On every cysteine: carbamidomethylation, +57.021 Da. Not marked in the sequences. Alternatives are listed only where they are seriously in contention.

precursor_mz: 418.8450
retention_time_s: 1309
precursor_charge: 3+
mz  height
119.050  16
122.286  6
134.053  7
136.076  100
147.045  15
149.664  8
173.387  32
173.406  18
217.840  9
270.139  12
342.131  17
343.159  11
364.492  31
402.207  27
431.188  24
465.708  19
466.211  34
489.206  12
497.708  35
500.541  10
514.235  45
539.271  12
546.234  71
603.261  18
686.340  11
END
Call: YPDEFHGM(+15.99)SR - high
PTMs: oxidation on M8
Elemental formula: C54H75N15O18S
Precursor error: -0.3 ppm
Intensity explained: 74%
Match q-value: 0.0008
Measured neutral mass: 1253.513 Da
Stretches of unproven order: D3-F5, G7-R10
What each peak is: immonium Y (136.076); int. PDE (342.131); y9+++ (364.492); y4-CH4SO (402.207); y7-H2O++ (431.188); y8-CH4SO++ (465.708); y4 (466.211); y8++ (497.708); y9-CH4SO++ (514.235); y5-CH4SO (539.271); y9++ (546.234); y5 (603.261); y6-CH4SO (686.340)

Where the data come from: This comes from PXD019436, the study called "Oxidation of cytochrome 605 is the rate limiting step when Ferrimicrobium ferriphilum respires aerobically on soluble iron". Species of origin: Ferrimicrobium acidiphilum DSM 19497. Sample details: run type: fraction series; strain: DSM 19497; material: cells; fraction: basic reverse phase fraction 05. The digesting enzyme was trypsin. MS instrument: Orbitrap Fusion | fragmentation: HCD.